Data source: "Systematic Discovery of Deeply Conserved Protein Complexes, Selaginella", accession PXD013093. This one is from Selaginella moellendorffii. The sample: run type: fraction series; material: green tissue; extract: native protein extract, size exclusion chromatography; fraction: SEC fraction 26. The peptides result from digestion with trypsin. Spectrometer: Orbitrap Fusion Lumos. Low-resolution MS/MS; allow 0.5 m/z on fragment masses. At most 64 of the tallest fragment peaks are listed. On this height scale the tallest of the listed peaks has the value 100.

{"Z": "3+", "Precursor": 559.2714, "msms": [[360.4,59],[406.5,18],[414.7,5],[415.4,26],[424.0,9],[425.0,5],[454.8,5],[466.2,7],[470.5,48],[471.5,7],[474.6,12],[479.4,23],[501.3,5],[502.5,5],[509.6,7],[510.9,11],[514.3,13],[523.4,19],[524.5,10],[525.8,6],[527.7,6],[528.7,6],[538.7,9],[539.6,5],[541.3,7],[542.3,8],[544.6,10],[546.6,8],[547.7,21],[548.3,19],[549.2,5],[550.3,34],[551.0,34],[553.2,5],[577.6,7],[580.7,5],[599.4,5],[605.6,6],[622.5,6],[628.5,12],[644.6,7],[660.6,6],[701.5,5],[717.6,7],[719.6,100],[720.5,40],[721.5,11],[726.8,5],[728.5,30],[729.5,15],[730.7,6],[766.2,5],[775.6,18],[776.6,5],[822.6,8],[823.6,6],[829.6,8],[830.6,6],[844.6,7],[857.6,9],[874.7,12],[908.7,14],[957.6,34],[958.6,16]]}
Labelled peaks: 523.4 -> y4 | 622.5 -> y5 +V | 719.6 -> y6 +P | 360.4 -> y6^2 | 599.4 -> b4 | 728.5 -> b5 +E | 829.6 -> b6 +T | 415.4 -> b6^2 | 957.6 -> b7 +Q | 479.4 -> b7^2 | 577.6 -> b9^2 +PV | 406.5 -> b6-H2O^2 | 470.5 -> b7-H2O^2 | 720.5 -> y6 M+1 | 729.5 -> b5 M+1 | 958.6 -> b7 M+1
Top hit: HQFWETQPVGQYR - high
Formula: C77H106N22O21
Calculated monoisotopic mass: 1674.7903 Da
Error: +1.2 ppm
Matched intensity: 51%
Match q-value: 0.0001
Precursor neutral mass: 1674.792 Da
Order not shown by the fragments: H1-W4, G10-R13